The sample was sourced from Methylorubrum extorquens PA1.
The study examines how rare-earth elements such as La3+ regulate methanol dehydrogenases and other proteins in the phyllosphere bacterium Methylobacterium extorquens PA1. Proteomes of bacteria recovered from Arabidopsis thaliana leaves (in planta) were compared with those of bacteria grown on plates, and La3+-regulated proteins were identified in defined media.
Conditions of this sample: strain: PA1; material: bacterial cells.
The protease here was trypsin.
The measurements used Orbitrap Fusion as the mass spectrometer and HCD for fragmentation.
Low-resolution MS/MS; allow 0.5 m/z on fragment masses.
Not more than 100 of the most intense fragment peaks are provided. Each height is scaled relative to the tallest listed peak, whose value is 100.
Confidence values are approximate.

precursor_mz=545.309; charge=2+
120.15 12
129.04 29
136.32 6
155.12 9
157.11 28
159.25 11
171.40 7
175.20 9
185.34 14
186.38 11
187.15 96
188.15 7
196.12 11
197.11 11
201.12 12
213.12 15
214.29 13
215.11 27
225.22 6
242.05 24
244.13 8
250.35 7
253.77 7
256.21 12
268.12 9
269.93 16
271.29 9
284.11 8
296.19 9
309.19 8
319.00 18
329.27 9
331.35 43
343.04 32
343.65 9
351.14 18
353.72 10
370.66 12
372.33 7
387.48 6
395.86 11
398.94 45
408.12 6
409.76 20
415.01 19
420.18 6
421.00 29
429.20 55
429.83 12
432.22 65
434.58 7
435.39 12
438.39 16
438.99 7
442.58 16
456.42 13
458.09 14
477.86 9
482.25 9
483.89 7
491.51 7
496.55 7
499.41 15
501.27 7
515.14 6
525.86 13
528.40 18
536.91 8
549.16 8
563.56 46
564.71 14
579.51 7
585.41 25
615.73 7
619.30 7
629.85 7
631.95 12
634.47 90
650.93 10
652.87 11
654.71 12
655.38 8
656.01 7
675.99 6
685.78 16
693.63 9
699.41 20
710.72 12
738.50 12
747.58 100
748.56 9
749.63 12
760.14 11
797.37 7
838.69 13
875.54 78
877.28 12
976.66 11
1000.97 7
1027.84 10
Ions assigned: 747.58 -> y7; 187.15 -> a2; 634.47 -> y6; 875.54 -> y8; 432.22 -> y4; 563.56 -> y5; 331.35 -> y3; 343.04 -> b3; 157.11 -> y1-H2O; 215.11 -> b2; 438.39 -> b4-H2O or y8++; 564.71 -> y5 isotope; 456.42 -> b4; 256.21 -> y2-H2O; 748.56 -> y7 isotope; 175.20 -> y1
Matches:
- TLQLAMTGVR	99%
Elemental formula: C46H84N14O14S
Monoisotopic mass: 1088.6012 Da
Matched intensity: 40%
Bond coverage: 7 of 9
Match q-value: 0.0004
Protein match: Transcription-repair-coupling factor (mfd, A0AAX3WE50)
Residues: 807-816
Observed mass: 1088.603 Da
Order not shown by the fragments: T1-L2, G8-V9